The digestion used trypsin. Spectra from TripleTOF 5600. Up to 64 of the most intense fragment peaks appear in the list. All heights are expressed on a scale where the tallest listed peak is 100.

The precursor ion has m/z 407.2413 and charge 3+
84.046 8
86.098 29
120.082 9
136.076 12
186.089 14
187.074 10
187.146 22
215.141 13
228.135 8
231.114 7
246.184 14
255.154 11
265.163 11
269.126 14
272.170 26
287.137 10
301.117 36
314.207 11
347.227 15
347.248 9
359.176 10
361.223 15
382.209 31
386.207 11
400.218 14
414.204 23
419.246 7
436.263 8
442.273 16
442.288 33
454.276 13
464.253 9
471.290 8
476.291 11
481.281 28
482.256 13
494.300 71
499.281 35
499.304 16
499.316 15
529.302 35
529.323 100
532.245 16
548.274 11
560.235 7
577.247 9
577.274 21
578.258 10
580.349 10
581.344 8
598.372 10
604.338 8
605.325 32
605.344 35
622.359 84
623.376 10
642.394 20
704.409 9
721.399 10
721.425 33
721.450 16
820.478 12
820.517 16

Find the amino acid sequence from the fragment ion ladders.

A precursor at m/z 407.2413 with charge 3+ means a neutral mass of 1218.702 Da.

y ladder (C-terminus first), start = water + proton (19.018):
y2 246.184: +227.166 = a gap that could be K + V
y3 347.227: +101.043 = T
y4 494.300: +147.073 = F
y5 622.359: +128.059 = Q
y6 721.425: +99.066 = V
y7 820.478: +99.053 = V
What is left from the last y ion to MH+: 399.23 = unidentified residues

b ladder, read from the N-terminal end, beginning with a proton (1.007):
b2 186.089: +185.082 = a gap that could be A + N, or G + Q
b3 287.137: +101.048 = T
b4 400.218: +113.081 = L/I
b5 499.281: +99.063 = V

So far the sequence reads [gap 185.082]TLVVQFT[gap 227.166], with masses in place of the unread parts. Leu and Ile weigh the same, so both are written L.

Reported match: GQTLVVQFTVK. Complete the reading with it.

Gap 185.082 -> GQ (185.080)
Gap 227.166 -> VK (227.163)
Total: 1218.697 Da calculated, 1218.702 Da from the precursor.

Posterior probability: 0.99
Marked peaks:
84.046: Imm-Q-NH3
86.098: Imm-L/I
120.082: Imm-F
186.089: b2
187.146: TL-CO internal
215.141: TL internal
228.135: VQ internal
246.184: y2
269.126: b3-H2O
287.137: b3
314.207: TLV internal
347.227: y3
382.209: b4-H2O
400.218: b4
471.290: a5
476.291: y4-H2O
481.281: b5-H2O
482.256: b5-NH3
494.300: y4
499.281: b5
580.349: b6-H2O
604.338: y5-H2O
605.325: y5-NH3
622.359: y5
704.409: y6-NH3
721.425: y6
820.478: y7